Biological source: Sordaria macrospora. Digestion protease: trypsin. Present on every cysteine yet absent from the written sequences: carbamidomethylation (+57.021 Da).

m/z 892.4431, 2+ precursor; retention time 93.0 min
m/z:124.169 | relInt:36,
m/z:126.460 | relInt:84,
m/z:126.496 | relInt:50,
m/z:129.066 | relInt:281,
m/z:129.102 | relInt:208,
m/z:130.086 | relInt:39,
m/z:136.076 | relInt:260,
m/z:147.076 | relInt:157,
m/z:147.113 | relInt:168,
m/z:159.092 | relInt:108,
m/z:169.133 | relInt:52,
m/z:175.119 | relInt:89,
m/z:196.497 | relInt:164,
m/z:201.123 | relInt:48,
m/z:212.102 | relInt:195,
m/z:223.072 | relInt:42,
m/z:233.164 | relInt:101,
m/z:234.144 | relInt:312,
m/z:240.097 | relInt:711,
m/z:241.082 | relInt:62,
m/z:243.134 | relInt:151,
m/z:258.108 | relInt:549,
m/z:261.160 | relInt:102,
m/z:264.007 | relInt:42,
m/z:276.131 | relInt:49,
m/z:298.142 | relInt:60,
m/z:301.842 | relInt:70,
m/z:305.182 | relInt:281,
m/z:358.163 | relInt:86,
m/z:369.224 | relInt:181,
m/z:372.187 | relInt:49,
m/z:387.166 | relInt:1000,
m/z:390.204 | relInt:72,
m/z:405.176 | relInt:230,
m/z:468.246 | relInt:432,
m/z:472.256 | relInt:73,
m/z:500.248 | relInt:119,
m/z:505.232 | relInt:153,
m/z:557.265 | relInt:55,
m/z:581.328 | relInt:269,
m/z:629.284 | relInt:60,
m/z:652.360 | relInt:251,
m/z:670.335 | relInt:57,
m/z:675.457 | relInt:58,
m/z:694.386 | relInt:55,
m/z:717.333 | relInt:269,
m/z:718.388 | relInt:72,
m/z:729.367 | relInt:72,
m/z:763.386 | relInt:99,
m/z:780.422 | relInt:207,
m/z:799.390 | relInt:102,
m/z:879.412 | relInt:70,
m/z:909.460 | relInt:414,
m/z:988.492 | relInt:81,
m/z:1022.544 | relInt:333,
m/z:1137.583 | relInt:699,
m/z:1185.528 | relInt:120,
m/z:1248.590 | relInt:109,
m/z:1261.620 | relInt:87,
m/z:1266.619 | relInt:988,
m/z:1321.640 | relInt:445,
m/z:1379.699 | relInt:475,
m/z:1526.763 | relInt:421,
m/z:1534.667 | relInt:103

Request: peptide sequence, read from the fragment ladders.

The precursor appears at m/z 892.4431 with charge 2+; its neutral mass is 1782.872 Da.

Take water plus a proton (19.018) as the start and read the y series from the C-terminus:
y1 147.113: +128.095 = K
y2 234.144: +87.031 = S
y3 305.182: +71.038 = A
y4 468.246: +163.064 = Y
y5 581.328: +113.082 = L/I
y6 652.360: +71.032 = A
y7 780.422: +128.062 = Q
y8 909.460: +129.038 = E
y9 1022.544: +113.084 = L/I
y10 1137.583: +115.039 = D
y11 1266.619: +129.036 = E
y12 1379.699: +113.080 = L/I
y13 1526.763: +147.064 = F
The whole peptide (MH+) lies 257.12 above the last y ion, matching tentatively A + W, or E + Q, order unknown

b ions in order from the N-terminus, measured from a proton (1.007):
b2 258.108: +257.101 = tentatively A + W, or C(+57.02) + P, or E + Q, order unknown
b3 405.176: +147.068 = F

These steps get as far as <257.101>FLEDLEQALYASK, leaving the gaps open. Any L could be I.

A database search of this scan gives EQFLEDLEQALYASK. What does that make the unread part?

The gap of 257.101 is EQ, calculated 257.101.
Its calculated mass is 1782.868 Da, and the precursor gives 1782.872.

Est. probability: 0.99
Explained peaks: y1-H2O = 129.102 | y1-NH3 = 130.086 | imm. Y = 136.076 | y1 = 147.113 | FL-CO internal = 233.164 | y2 = 234.144 | b2-H2O = 240.097 | b2-NH3 = 241.082 | LE internal = 243.134 | b2 = 258.108 | FL internal = 261.160 | QF internal = 276.131 | y3 = 305.182 | LED internal = 358.163 | b3-H2O = 387.166 | FLE internal = 390.204 | b3 = 405.176 | y4 = 468.246 | b4-H2O = 500.248 | y5 = 581.328 | b5-H2O = 629.284 | y6 = 652.360 | y7-NH3 = 763.386 | y7 = 780.422 | y8 = 909.460 | y9 = 1022.544 | y10 = 1137.583 | b10-H2O = 1185.528 | y11-H2O = 1248.590 | y11 = 1266.619 | y12 = 1379.699 | y13 = 1526.763